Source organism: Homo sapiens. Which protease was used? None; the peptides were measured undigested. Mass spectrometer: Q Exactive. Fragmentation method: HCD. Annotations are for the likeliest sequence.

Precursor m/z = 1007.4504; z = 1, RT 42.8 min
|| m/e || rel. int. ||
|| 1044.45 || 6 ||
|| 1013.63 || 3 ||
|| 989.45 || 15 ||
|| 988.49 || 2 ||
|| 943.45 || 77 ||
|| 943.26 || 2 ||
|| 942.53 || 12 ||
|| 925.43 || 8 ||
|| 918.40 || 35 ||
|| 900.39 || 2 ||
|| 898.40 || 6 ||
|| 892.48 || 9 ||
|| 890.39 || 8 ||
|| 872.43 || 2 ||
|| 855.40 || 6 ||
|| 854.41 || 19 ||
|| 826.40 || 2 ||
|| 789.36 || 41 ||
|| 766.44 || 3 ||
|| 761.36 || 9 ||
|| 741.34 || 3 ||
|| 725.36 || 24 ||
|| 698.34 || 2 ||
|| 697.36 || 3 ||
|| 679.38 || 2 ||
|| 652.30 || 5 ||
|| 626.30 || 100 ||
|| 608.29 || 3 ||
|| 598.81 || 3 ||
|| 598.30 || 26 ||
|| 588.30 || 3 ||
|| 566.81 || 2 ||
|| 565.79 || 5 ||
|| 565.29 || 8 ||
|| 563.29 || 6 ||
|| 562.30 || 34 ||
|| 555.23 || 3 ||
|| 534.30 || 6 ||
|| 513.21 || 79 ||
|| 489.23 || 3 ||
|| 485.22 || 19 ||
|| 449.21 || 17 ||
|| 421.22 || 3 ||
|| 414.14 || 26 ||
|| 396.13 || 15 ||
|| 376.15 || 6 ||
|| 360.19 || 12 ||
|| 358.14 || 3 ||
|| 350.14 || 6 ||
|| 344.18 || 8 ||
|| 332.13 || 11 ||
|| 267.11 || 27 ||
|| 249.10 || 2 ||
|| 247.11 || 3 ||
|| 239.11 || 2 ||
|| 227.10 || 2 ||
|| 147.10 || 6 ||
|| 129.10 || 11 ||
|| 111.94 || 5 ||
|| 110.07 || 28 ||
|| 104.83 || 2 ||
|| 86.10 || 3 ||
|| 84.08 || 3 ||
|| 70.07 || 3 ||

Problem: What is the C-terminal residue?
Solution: It is alanine (A).

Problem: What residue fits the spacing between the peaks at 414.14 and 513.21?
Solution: The difference is 99.07, which corresponds to valine (V), residue mass 99.07.

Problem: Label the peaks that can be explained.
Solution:
m/z 86.10: imm(L/I)
m/z 110.07: imm(H)
m/z 239.11: a2
m/z 247.11: M(+15.99)V internal
m/z 267.11: b2
m/z 350.14: b3-CH4SO
m/z 358.14: EM(+15.99)V-H2O internal
m/z 360.19: M(+15.99)VI internal
m/z 376.15: EM(+15.99)V internal
m/z 414.14: b3
m/z 449.21: b4-CH4SO
m/z 485.22: a4
m/z 489.23: EM(+15.99)VI internal
m/z 513.21: b4
m/z 562.30: b5-CH4SO
m/z 598.30: a5
m/z 608.29: b5-H2O
m/z 626.30: b5
m/z 725.36: b6-CH4SO
m/z 789.36: b6
m/z 900.39: b7-H2O
m/z 918.40: b7
m/z 943.45: p-CH4SO

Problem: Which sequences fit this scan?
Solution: HEM(+15.99)VIYEA
Match probability: 0.99

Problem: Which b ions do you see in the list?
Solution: b2, b3, b4, b5, b6 and b7.

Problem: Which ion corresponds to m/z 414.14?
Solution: At m/z 414.14: b3, corresponding to the first 3 residues (HEM), charge 1+.